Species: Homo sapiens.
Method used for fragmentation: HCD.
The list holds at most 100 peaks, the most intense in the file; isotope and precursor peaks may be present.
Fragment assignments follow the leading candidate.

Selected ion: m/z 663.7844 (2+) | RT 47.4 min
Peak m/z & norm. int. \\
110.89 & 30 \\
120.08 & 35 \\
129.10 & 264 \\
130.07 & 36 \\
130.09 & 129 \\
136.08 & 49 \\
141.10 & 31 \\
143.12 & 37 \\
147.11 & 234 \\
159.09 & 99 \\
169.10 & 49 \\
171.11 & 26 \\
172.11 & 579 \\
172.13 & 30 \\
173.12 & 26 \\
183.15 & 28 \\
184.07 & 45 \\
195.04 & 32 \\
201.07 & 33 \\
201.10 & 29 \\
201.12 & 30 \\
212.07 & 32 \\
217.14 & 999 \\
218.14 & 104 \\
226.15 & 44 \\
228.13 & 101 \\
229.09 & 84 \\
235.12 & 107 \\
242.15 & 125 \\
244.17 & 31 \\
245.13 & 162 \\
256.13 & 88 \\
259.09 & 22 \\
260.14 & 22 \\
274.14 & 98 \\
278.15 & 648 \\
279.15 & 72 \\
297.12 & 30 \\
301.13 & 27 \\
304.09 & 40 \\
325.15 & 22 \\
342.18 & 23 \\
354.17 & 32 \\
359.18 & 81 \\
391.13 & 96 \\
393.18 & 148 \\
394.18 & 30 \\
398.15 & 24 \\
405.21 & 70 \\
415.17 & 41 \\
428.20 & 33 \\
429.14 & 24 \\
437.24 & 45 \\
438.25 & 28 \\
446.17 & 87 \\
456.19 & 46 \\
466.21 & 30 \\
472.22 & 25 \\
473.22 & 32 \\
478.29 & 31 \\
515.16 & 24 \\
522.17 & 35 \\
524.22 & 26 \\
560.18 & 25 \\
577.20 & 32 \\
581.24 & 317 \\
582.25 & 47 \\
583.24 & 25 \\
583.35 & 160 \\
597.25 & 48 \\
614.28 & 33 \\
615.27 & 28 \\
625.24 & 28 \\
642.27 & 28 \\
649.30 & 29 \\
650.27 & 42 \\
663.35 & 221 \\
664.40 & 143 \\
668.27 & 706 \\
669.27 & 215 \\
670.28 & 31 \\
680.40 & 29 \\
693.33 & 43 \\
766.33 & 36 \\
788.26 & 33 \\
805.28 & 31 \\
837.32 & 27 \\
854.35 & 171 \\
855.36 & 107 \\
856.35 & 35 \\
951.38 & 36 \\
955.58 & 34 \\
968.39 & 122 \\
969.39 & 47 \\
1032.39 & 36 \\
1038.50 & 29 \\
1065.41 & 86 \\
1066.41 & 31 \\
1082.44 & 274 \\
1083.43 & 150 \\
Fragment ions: 129.10 (y1-H2O); 130.09 (y1-NH3); 147.11 (y1); 159.09 (immonium W); 201.10 (int(NN-CO)); 217.14 (a2); 218.14 (a2 iso1); 228.13 (int(LN)); 229.09 (int(NN)); 245.13 (b2); 260.14 (y2-H2O); 278.15 (y2); 279.15 (y2 iso1); 301.13 (int(NW)); 304.09 (int(GMD)); 342.18 (int(LNN)); 359.18 (b3); 391.13 (int(SGMD)); 393.18 (y3); 394.18 (y3 iso1); 415.17 (int(NNW)); 456.19 (b4-NH3); 524.22 (y4); 581.24 (y5); 582.25 (y5 iso1); 642.27 (b5-NH3); 650.27 (y6-H2O); 668.27 (y6); 669.27 (y6 iso1); 670.28 (y6 iso2); 837.32 (y7-NH3); 854.35 (y7); 855.36 (y7 iso1); 968.39 (y8); 969.39 (y8 iso1); 1032.39 (b9-NH3); 1065.41 (y9-NH3); 1066.41 (y9-NH3 iso1); 1082.44 (y9)
Putative peptide: MLNNWSGMDMK
Chance of being right: 99%
Other contenders: n/a
Molecular formula: C55H87N15O17S3; Calculated monoisotopic mass: 1325.5566 Da; Error: -1.8 ppm; Share of listed intensity explained: 63%; Species: Homo sapiens; Order not fixed by the main ion series: M1-L2